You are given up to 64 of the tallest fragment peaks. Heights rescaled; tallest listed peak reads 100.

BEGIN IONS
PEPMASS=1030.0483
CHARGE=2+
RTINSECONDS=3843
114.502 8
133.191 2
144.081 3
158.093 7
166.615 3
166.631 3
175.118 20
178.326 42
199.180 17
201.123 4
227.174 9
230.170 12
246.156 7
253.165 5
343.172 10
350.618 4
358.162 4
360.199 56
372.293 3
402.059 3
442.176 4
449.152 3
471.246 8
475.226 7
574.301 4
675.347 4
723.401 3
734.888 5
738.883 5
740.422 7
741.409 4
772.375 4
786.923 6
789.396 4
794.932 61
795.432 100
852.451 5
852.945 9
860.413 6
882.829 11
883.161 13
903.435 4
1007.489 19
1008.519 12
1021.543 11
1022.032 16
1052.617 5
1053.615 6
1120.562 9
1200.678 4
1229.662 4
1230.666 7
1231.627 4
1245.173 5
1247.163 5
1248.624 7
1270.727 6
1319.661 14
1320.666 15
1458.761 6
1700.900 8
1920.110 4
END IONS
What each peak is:
175.118: y1 +R
246.156: y2 +A
360.199: y3 +N
475.226: y4 +D
574.301: y5 +V
675.347: y6 +T
789.396: y7 +N
860.413: y8 +A
1007.489: y9 +F
1120.562: y10 +I
1248.624: y11 +Q
1319.661: y12 +A
794.932: y14++ +LR
852.451: y15++ +D
227.174: b2 +II
471.246: b4 +ED
740.422: b6 +LR
1052.617: b9 +AQI
1270.727: b11 +FA
158.093: y1-NH3
343.172: y3-NH3
1231.627: y11-NH3
1458.761: y13-NH3
723.401: b6-NH3
734.888: b13-NH3++
199.180: a2
1021.543: p-NH3++
201.123: TV internal
358.162: IED internal
795.432: y14++ isotope
852.945: y15++ isotope
1053.615: b9 isotope
1320.666: y12 isotope
Candidate: IIEDLRAQIFANTVDNAR
Conf.: 0.99
Chemical formula: C89H147N27O29
Mass error: -1.8 ppm
Bonds covered: 15 of 17
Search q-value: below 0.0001
From protein: Keratin, type I cytoskeletal 18 (KRT18, P05783)
Position in protein: 132-149
Stretches of unproven order: L5-R6

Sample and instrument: Sample from Homo sapiens. Experimental condition: material: cultured cells. Digestion was done with trypsin. The fragmentation method was HCD, and the measurements were made on Orbitrap Fusion Lumos.